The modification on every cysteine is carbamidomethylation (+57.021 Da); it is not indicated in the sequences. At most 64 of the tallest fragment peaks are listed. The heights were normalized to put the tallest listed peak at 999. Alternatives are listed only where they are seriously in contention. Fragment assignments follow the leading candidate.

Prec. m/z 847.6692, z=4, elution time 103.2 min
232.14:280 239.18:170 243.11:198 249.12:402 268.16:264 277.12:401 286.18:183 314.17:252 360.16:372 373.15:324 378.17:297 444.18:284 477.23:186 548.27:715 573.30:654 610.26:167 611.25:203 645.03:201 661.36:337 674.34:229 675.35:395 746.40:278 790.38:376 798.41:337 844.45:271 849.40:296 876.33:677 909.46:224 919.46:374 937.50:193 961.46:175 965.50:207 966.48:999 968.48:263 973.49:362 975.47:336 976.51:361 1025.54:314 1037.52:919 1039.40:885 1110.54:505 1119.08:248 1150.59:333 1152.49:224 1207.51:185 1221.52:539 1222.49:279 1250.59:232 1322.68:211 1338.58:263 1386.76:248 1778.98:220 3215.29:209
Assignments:
ion	m/z
y5	573.30
y6 +T	674.34
y7 +K[+42.0106]	844.45
y8 +E	973.49
y9 +H	1110.54
y11 +VL	1322.68
y13(2+) +LC	798.41
y15(2+) +NQ	919.46
y17(2+) +VL	1025.54
b7	876.33
b8 +Y	1039.40
b9 +L	1152.49
b11 +SV	1338.58
y3-NH3	360.16
b10-H2O	1221.52
b10-NH3	1222.49
b10-H2O(2+)	611.25
Top hit: RM[+15.9949]PCAEDYLSVVLNQLCVLHEK[+42.0106]TPVSDR
Chance of being right: 0.35
Also possible: none in contention

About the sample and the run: Sample species: Homo sapiens. Conditions of this sample: material: wound fluid; clinical group: fingertip amputation wound; treatment: silicone finger cap. enzyme=trypsin. The mass spectrometer was Q Exactive HF.